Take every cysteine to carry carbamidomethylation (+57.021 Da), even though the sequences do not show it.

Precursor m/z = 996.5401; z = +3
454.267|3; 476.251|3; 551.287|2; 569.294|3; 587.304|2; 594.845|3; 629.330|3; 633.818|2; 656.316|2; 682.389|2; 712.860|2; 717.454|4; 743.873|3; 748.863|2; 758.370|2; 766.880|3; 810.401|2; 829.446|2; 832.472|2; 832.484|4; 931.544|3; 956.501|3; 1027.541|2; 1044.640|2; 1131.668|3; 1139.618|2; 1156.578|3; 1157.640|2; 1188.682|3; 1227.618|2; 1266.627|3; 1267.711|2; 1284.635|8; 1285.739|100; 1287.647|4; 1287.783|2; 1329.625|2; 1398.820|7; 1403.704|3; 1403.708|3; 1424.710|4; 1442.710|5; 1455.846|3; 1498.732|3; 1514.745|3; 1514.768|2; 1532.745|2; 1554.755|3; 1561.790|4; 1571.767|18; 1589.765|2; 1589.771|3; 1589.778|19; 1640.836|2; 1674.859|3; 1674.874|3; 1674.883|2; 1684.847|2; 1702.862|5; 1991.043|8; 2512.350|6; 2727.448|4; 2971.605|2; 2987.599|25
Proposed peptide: FLSQPFHVAEQFTGIPGSLVDIKDTIK
Estimated confidence: 0.99
Error: +6.0 ppm
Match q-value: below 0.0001
Protein match: ATP synthase subunit beta (atpD, A0A3M7TGU0)
Location: 437-463
Taxon: Chryseobacterium nematophagum
Annotated peaks: 454.267 = PGSLV internal, 476.251 = b4, 569.294 = PGSLVD internal, 594.845 = y11++, 633.818 = b11-H2O++, 717.454 = y6, 758.370 = b13-NH3++, 766.880 = b13++, 832.472 = y7, 931.544 = y8, 956.501 = b8, 1027.541 = b9, 1044.640 = y9, 1131.668 = y10, 1156.578 = b10, 1188.682 = y11, 1266.627 = b11-H2O, 1267.711 = y12-H2O, 1284.635 = b11, 1285.739 = y12, 1398.820 = y13, 1455.846 = y14, 1514.745 = b13-H2O, 1532.745 = b13, 1561.790 = a14, 1571.767 = b14-H2O, 1589.778 = b14, 1674.874 = a15, 1684.847 = b15-H2O, 1702.862 = b15, 2512.350 = b23, 2727.448 = y25, 2987.599 = precursor

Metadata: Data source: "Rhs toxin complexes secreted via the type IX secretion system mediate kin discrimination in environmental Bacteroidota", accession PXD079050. Sample organism: Chryseobacterium nematophagum. Sample details: material: culture supernatant (secreted proteins); genotype: wild type; time: overnight culture; extract: TCA precipitation. Proteolysis was carried out with trypsin. Analysis was carried out on timsTOF HT.